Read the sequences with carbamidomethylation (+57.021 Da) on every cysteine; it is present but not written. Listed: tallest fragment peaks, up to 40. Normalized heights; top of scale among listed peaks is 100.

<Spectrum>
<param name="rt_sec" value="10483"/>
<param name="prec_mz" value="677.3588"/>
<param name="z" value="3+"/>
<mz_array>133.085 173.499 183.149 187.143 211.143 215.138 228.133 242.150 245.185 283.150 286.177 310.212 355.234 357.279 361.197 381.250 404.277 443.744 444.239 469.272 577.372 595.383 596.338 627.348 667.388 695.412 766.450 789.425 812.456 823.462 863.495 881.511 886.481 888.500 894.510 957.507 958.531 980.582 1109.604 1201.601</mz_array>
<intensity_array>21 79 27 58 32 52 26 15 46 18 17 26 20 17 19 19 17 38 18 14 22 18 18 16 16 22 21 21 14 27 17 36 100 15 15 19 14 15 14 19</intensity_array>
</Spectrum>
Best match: MGTLLLTVDEAPLSVEWR, fairly confident
Formula: C91H148N22O28S | Error: -0.4 ppm | Share of listed intensity explained: 21% | Protein's organism: Mus musculus | Observed mass: 2029.055 Da
Labelled peaks: 886.481 [y7]; 443.744 [y7(2+)]; 789.425 [y6]; 361.197 [y2]; 1201.601 [y10]; 957.507 [y8]
Likely co-fragmented peptide: TIAPLVASGAVQLI, 2+, precursor 676.91. Ions: 215.138 [b2]; 245.185 [y2]; 286.177 [b3]; 595.383 [b6]; 881.511 [b10]; 980.582 [b11]

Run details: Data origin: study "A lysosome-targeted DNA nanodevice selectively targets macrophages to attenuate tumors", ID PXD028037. The sample comes from Mus musculus. For digestion, trypsin was used. Peptides were fragmented with HCD and the spectra were recorded on Orbitrap Fusion Lumos.